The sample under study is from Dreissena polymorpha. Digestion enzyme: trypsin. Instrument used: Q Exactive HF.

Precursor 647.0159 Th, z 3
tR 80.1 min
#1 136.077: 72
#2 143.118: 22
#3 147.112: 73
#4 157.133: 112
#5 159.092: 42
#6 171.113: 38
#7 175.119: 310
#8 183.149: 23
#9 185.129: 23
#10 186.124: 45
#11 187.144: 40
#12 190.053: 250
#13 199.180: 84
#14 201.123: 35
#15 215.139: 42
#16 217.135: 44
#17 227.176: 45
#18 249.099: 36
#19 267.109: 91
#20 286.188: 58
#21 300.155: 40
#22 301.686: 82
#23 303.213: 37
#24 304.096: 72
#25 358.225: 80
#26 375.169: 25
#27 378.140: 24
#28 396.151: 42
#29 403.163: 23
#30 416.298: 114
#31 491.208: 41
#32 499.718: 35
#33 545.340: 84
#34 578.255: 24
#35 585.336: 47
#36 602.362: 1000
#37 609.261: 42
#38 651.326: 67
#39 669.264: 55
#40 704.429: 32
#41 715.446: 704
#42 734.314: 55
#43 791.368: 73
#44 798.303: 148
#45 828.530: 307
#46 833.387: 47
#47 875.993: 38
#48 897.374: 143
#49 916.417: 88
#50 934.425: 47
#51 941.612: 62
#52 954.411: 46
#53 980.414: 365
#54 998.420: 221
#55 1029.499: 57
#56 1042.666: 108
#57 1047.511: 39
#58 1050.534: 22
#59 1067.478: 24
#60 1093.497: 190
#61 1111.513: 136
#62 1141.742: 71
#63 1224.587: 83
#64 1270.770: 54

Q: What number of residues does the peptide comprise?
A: Number of residues: 16.

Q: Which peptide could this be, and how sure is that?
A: [Acetyl]-M[Oxidation]NVEHEVTLLIGEIKR
Assignment confidence: high

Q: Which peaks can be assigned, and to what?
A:
| m/z | ion |
|---|---|
| 143.118 | IG-CO internal |
| 171.113 | IG internal |
| 175.119 | y(1) |
| 187.144 | TL-CO internal |
| 190.053 | b(1) |
| 199.180 | LL-CO internal |
| 201.123 | VT internal |
| 215.139 | TL internal |
| 227.176 | LL internal |
| 249.099 | EH-H2O internal |
| 267.109 | EH internal |
| 286.188 | y(2)-NH3 |
| 300.155 | IGE internal |
| 301.686 | y(5)++ |
| 303.213 | y(2) |
| 304.096 | b(2) |
| 358.225 | y(6)++ |
| 375.169 | a(3) |
| 378.140 | EHE-H2O internal |
| 396.151 | EHE internal |
| 403.163 | b(3) |
| 416.298 | y(3) |
| 491.208 | b(8)-NH3++ |
| 499.718 | b(8)++ |
| 545.340 | y(4) |
| 585.336 | y(5)-NH3 |
| 602.362 | y(5) |
| 669.264 | b(5) |
| 704.429 | y(12)++ |
| 715.446 | y(6) |
| 734.314 | b(6)-CH4SO |
| 798.303 | b(6) |
| 828.530 | y(7) |
| 897.374 | b(7) |
| 934.425 | b(8)-CH4SO |
| 941.612 | y(8) |
| 980.414 | b(8)-H2O |
| 998.420 | b(8) |
| 1042.666 | y(9) |
| 1047.511 | b(9)-CH4SO |
| 1093.497 | b(9)-H2O |
| 1111.513 | b(9) |
| 1141.742 | y(10) |
| 1224.587 | b(10) |
| 1270.770 | y(11) |